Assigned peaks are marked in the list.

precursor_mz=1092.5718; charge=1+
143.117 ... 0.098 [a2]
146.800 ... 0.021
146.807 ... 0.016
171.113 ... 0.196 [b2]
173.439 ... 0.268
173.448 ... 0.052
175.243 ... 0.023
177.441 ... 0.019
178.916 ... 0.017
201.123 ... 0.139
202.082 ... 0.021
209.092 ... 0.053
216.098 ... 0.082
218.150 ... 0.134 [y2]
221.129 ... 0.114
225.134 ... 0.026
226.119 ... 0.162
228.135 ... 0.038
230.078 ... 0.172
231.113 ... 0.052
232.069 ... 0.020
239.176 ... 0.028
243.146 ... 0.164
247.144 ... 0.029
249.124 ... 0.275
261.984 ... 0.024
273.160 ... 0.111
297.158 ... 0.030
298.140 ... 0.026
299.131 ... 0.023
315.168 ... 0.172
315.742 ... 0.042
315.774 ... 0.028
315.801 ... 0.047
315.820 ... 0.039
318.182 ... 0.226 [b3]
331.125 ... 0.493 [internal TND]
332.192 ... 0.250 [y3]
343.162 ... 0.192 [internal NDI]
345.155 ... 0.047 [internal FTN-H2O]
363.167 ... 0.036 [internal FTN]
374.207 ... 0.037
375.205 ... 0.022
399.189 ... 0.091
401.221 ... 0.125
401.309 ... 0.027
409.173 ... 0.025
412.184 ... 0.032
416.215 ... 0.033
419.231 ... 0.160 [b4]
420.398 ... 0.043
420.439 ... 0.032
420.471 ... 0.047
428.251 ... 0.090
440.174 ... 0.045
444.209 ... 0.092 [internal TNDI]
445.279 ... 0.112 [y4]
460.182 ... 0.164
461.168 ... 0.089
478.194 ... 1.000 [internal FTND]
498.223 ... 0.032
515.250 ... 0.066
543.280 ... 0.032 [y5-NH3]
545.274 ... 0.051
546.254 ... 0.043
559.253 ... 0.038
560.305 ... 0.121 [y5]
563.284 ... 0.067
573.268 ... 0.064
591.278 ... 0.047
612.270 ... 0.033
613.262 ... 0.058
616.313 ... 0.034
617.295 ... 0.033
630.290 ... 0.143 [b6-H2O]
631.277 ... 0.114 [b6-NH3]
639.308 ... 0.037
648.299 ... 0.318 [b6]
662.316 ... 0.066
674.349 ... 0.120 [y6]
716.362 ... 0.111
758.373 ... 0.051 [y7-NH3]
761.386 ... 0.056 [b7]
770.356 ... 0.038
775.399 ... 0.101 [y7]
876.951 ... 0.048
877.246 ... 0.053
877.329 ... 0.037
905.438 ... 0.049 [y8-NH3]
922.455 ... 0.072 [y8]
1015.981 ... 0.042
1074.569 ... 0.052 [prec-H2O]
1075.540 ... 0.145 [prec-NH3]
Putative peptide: AVFTNDINKA - confident, 99%
Calculated monoisotopic mass: 1091.5611 Da
Precursor error: +3.1 ppm
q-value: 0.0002
Protein match: Retinal dehydrogenase 2 (ALDH1A2, O94788)
Residues: 448-457
Measured neutral mass: 1091.565 Da

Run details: The sample is from Homo sapiens. Was there a digestion step? No, the peptides were measured without protease treatment. Instrument for these spectra: Orbitrap Fusion.